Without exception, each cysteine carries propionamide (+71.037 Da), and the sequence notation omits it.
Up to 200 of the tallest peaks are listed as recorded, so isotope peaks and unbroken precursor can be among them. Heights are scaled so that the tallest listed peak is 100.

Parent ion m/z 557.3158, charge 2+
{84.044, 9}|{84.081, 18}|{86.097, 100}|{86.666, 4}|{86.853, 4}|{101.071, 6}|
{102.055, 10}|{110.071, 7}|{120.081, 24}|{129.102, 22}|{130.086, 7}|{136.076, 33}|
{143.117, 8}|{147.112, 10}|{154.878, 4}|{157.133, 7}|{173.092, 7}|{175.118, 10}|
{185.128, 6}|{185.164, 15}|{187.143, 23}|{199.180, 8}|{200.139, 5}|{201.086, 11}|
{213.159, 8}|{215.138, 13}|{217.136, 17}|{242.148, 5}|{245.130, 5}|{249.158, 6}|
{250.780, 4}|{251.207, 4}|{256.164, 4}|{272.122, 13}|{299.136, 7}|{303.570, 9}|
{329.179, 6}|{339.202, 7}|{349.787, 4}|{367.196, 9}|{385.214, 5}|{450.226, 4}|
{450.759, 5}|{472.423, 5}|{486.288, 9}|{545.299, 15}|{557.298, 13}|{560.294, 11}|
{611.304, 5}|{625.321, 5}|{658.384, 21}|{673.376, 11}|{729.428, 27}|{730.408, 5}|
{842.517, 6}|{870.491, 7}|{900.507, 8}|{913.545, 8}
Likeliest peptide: EAALALAEGLR (99%)
Mods: none
Elemental formula: C48H84N14O16
Theoretical neutral mass: 1112.6190 Da
Mass error: -1.7 ppm
Intensity explained: 39%
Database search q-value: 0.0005
Precursor neutral mass: 1112.617 Da
Residues whose order the peaks leave open: E1-A2, A7-L10
Peak labels:
84.04: imm(E-H2O)
86.10: imm(L/I)
102.06: a1
173.09: a2
175.12: y1
201.09: b2
256.16: int AAL
272.12: b3
367.20: b4-H2O
385.21: b4
545.30: y5
658.38: y6
729.43: y7
842.52: y8
913.55: y9

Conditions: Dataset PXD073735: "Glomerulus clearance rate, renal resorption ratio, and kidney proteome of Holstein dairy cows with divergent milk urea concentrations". Source organism: Bos taurus. Sample conditions: strain: German Holstein; material: kidney cortex and medulla; medium: total mixed ration, 15% crude protein. Proteins were cut into peptides with trypsin. MS instrument: Q Exactive HF.